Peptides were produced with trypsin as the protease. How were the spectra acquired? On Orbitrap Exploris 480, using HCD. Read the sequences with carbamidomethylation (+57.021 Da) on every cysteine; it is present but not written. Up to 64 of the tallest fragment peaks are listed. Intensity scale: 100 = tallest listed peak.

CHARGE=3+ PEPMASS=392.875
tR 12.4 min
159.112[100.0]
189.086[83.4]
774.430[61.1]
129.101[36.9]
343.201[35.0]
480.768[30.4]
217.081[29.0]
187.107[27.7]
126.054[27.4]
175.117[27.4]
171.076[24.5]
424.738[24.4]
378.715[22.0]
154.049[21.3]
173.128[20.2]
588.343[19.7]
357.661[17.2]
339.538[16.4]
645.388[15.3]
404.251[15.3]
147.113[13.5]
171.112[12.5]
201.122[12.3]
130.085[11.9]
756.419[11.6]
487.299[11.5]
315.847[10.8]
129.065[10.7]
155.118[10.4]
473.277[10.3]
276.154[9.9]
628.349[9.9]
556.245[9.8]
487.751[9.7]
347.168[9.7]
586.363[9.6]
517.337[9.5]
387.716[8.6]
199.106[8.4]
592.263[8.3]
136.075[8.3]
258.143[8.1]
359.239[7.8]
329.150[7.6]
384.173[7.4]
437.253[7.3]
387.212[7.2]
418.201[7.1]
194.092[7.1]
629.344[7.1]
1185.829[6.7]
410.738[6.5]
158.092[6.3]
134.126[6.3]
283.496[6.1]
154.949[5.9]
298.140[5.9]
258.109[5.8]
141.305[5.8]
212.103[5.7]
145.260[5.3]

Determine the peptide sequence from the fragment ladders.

With a charge of 3+, the precursor at m/z 392.875 amounts to 1175.603 Da as a neutral molecule.

In the y series, reading runs from the C-terminus and begins at water plus a proton (19.018):
y1 147.113: +128.095 = K
y2 276.154: +129.041 = E
y3 404.251: +128.097 = K
y4 517.337: +113.086 = L/I
y5 645.388: +128.051 = Q
y6 774.430: +129.042 = E
MH+ exceeds the last y ion by 402.18, corresponding to residues left unassigned

Combined: [402.18]EQLKEK. These steps give only the mass of each gap. L stands for leucine or isoleucine, which have the same mass.

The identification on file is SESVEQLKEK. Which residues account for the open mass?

Gap 402.18 -> SESV (402.175)
Peptide mass: 1175.603 Da (calculated).

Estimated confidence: 99%
What each peak is:
- 189.086: a2
- 774.430: y6
- 129.101: y1-H2O
- 480.768: y8++
- 217.081: b2
- 378.715: y6-H2O++
- 645.388: y5
- 404.251: y3
- 147.113: y1
- 130.085: y1-NH3
- 756.419: y6-H2O
- 276.154: y2
- 517.337: y4
- 387.716: y6++
- 258.143: y2-H2O
- 437.253: y7++